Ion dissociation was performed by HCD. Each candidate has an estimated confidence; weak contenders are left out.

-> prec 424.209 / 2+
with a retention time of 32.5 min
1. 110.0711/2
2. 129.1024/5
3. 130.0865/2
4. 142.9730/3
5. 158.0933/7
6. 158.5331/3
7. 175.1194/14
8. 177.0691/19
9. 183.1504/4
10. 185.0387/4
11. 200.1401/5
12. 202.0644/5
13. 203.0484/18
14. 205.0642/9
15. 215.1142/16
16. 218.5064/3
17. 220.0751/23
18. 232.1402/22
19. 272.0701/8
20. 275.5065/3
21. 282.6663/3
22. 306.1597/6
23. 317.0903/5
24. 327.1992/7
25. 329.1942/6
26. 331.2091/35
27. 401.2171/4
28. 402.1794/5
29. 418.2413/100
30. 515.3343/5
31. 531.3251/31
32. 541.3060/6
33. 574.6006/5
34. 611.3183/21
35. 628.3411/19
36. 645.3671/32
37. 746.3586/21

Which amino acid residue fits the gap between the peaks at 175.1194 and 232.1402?
The observed gap, 57.0208, agrees with the residue mass of glycine (G), 57.0215.

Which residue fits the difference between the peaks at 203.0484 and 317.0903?
With a residue mass of 114.0429, asparagine (N) matches the gap of 114.0419.

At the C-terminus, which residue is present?
It is arginine (R).

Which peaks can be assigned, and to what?
158.0933 [y1-NH3], 175.1194 [y1], 203.0484 [b1], 215.1142 [y2-NH3], 232.1402 [y2], 317.0903 [b2], 331.2091 [y3], 401.2171 [y4-NH3], 402.1794 [a3], 418.2413 [y4], 531.3251 [y5], 628.3411 [y6-NH3], 645.3671 [y6]

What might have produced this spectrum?
[+42.0106]-C[+57.0215]NISVGR
Posterior probability: 99%
Other contenders: -